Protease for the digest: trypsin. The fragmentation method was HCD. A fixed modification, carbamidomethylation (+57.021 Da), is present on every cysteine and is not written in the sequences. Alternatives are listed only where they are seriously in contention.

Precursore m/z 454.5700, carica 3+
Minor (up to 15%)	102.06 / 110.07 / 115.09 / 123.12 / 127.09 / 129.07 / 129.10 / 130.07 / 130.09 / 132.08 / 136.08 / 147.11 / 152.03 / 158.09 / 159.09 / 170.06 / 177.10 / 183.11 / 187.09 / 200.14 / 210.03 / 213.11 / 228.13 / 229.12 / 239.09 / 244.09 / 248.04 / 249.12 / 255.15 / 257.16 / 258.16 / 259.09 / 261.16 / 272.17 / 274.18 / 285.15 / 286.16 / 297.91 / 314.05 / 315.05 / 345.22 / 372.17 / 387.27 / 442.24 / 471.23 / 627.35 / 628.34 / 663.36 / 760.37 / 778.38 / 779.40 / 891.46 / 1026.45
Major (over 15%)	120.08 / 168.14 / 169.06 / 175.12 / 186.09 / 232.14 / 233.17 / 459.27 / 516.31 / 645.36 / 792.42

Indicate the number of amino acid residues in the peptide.
Its length is 12 residues.

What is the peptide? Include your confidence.
GQVWIN[Deamidated]GFNLGR
Estimated probability: 0.99
Other candidates: n/a

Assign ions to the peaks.
120.08 -> F immonium, 158.09 -> a2, 159.09 -> W immonium, 169.06 -> b2-NH3, 175.12 -> y1, 186.09 -> b2, 200.14 -> QV-CO internal, 228.13 -> QV internal, 229.12 -> IN[Deamidated] internal, 232.14 -> y2, 257.16 -> a3, 258.16 -> VW-CO internal, 285.15 -> b3, 286.16 -> VW internal, 345.22 -> y3, 442.24 -> y4-NH3, 459.27 -> y4, 471.23 -> b4, 663.36 -> y6, 778.38 -> y7, 891.46 -> y8

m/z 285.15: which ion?
m/z 285.15 is due to b3, that is, the first 3 residues (GQV), charge 1+.